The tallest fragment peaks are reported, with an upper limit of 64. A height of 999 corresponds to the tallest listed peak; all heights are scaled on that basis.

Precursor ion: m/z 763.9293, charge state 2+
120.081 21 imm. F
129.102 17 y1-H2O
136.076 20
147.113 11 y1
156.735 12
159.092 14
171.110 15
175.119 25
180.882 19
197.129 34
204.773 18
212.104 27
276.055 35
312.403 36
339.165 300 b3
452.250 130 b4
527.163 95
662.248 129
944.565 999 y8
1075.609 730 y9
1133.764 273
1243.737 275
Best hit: (pyro)-QVQIMGFLVQRPK 0.90
Theoretical neutral mass: 1525.8439 Da | Error: +0.1 ppm | Matched intensity: 68% | Bond coverage: 4 of 12 | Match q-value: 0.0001 | Observed mass: 1525.844 Da

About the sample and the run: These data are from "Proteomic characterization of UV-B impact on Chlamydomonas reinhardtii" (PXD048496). Sample origin: Chlamydomonas reinhardtii. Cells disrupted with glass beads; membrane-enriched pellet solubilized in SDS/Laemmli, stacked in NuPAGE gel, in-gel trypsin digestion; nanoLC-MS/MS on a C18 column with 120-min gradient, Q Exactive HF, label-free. Sample conditions: material: cells, membrane-enriched pellet; treatment: control (UV-B blocked); time: 16 h; medium: High Salt Medium. The proteins were cleaved with trypsin. MS used: Q Exactive HF.